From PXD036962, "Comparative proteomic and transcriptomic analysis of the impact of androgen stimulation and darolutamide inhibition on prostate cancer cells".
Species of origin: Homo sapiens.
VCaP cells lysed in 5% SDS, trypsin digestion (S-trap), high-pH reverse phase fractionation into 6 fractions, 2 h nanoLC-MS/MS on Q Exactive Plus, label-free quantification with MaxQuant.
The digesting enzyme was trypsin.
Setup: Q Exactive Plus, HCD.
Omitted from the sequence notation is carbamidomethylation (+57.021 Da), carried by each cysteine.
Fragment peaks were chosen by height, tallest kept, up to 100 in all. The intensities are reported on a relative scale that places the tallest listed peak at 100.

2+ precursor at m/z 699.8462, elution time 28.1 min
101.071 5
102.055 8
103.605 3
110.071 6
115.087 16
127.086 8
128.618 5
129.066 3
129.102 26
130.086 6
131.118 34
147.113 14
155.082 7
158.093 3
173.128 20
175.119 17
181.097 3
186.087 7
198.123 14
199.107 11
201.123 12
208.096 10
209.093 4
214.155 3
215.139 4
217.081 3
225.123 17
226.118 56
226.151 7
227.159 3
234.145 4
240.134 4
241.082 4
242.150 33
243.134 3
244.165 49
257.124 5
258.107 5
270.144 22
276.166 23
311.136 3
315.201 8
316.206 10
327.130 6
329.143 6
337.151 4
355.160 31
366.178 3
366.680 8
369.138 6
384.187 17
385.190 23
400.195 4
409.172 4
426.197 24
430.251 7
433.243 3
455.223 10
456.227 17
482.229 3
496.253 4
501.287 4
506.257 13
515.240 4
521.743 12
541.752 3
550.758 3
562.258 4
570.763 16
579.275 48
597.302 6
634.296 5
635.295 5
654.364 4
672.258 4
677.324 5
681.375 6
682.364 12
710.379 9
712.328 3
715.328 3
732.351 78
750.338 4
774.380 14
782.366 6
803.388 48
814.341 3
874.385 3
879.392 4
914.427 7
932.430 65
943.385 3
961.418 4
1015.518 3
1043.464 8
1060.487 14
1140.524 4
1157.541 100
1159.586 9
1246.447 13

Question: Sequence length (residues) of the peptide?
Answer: 12 residues long.

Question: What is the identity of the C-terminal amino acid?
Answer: Arginine, symbol R.

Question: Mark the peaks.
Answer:
175.119	y1
276.166	y2
506.257	y4
635.295	y5
732.351	y6
366.680	y6++
803.388	y7
932.430	y8
1060.487	y9
1157.541	y10
579.275	y10++
242.150	b2
158.093	y1-NH3
715.328	y6-NH3
914.427	y8-H2O
1043.464	y9-NH3
521.743	y9-H2O++
1140.524	y10-NH3
570.763	y10-NH3++
634.296	y11-H2O++
225.123	b2-NH3
214.155	a2
198.123	internal-QP-CO
226.118	internal-QP
258.107	internal-QE
311.136	internal-QEA-H2O
329.143	internal-QEA
337.151	internal-PQE-H2O
355.160	internal-PQE
426.197	internal-PQEA
101.071	Q immonium
102.055	E immonium

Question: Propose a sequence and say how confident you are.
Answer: LQPQEAPETETR
Certainty: high, 99%
Could also be: none in contention